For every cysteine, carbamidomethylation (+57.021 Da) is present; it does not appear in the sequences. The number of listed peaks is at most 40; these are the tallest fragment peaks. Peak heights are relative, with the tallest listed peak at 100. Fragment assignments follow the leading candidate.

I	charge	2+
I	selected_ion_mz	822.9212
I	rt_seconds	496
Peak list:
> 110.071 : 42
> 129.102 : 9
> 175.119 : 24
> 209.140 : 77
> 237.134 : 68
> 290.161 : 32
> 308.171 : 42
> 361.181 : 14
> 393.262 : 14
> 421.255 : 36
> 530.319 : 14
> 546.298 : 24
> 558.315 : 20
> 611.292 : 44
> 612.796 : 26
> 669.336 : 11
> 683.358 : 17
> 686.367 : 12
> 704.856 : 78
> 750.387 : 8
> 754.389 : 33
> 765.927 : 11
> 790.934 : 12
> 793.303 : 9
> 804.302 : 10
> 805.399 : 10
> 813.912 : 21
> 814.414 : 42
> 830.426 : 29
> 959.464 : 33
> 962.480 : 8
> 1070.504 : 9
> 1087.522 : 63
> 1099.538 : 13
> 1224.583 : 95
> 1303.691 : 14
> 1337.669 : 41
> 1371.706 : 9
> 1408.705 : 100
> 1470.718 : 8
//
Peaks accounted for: 175.119: y1 +R, 361.181: y3 +GE, 546.298: y5 +GK, 683.358: y6 +H, 830.426: y7 +F, 959.464: y8 +E, 1087.522: y9 +Q, 1224.583: y10 +H, 612.796: y10++, 1337.669: y11 +L, 669.336: y11++, 1408.705: y12 +A, 704.856: y12++, 754.389: y13++ +V, 237.134: b2 +HV, 308.171: b3 +A, 421.255: b4 +L, 558.315: b5 +H, 686.367: b6 +Q, 962.480: b8 +EF, 1099.538: b9 +H, 1470.718: b13, 1070.504: y9-NH3, 290.161: b3-H2O, 209.140: a2, 393.262: a4, 530.319: a5, 813.912: precursor-H2O++, 814.414: precursor-NH3++, 110.071: Imm-H
Top hit: HVALHQEFHGKGER
Probability correct: 99%
Chemical formula: C72H109N25O20 | Monoisotopic mass: 1643.8281 Da | Matched intensity: 88% | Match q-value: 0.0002 | Protein: Protein FMC1 homolog (FMC1, Q96HJ9) | Residues: 76-89 | Organism: Homo sapiens | Precursor neutral mass: 1643.828 Da | Stretches of unproven order: G10-K11, G12-E13

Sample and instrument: Taxon: Homo sapiens. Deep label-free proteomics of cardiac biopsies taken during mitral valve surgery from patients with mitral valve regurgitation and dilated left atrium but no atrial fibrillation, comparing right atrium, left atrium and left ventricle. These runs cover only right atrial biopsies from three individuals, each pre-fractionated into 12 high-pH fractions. The sample: material: right atrium biopsy; clinical group: mitral valve regurgitation; fraction: 7. Digestion: trypsin. Instrument = Q Exactive; fragmentation = HCD.